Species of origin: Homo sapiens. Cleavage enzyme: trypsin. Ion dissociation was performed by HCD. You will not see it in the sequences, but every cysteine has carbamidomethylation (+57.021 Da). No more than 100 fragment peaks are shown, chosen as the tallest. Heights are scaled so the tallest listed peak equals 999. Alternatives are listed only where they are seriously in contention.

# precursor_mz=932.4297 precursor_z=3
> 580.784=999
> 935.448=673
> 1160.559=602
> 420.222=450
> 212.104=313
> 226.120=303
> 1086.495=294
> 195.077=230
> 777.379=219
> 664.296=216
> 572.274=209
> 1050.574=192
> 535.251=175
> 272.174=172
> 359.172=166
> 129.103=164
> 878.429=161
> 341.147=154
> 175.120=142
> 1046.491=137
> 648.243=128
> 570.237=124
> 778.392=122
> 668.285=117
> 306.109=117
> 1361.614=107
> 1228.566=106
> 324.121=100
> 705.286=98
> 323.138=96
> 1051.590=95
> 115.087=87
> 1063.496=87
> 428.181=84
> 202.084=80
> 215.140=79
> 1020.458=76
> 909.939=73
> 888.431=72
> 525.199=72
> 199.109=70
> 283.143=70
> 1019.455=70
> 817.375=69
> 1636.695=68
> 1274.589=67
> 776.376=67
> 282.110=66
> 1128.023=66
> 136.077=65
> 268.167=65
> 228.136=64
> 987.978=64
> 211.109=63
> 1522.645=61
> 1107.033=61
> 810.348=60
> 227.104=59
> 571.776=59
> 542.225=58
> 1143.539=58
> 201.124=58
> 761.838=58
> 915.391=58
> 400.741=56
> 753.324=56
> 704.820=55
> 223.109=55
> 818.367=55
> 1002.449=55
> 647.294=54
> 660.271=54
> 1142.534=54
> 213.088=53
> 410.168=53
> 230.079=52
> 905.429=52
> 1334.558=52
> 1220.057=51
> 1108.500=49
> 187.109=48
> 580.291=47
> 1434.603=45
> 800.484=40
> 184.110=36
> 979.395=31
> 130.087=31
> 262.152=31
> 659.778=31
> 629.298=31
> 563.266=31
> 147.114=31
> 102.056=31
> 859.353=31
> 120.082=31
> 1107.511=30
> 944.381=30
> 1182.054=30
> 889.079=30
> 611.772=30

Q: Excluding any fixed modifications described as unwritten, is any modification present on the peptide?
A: Yes, the peptide carries deamidation on Q20.

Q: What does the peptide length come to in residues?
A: 25 residues in total.

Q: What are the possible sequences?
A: NPESNYCLKNDVSNPQGTLQ(deam)DGTSR (prob. 0.99)

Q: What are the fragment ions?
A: [(580.78, "y11^2+"), (935.45, "y9"), (1160.56, "y11"), (420.22, "y4"), (212.10, "b2"), (226.12, "int PQ"), (195.08, "b2-NH3"), (777.38, "y7"), (664.30, "y6"), (572.27, "y11-NH3^2+"), (535.25, "y5"), (878.43, "y8"), (341.15, "b3"), (175.12, "y1"), (1046.49, "y10-NH3"), (668.29, "b11^2+"), (324.12, "b3-NH3"), (705.29, "b6"), (323.14, "b3-H2O"), (1063.50, "y10"), (428.18, "b4"), (202.08, "int SN"), (215.14, "int TL"), (525.20, "b5-NH3"), (199.11, "int PE-CO"), (283.14, "int PQG"), (1274.59, "y12"), (136.08, "imm. Y"), (227.10, "int PE"), (571.78, "y11-H2O^2+"), (542.23, "b5"), (1143.54, "y11-NH3"), (818.37, "b14^2+"), (410.17, "b4-H2O"), (230.08, "int ND"), (187.11, "int VS"), (184.11, "a2"), (262.15, "y2"), (659.78, "b11-NH3^2+"), (629.30, "y12-NH3^2+"), (102.06, "imm. E")]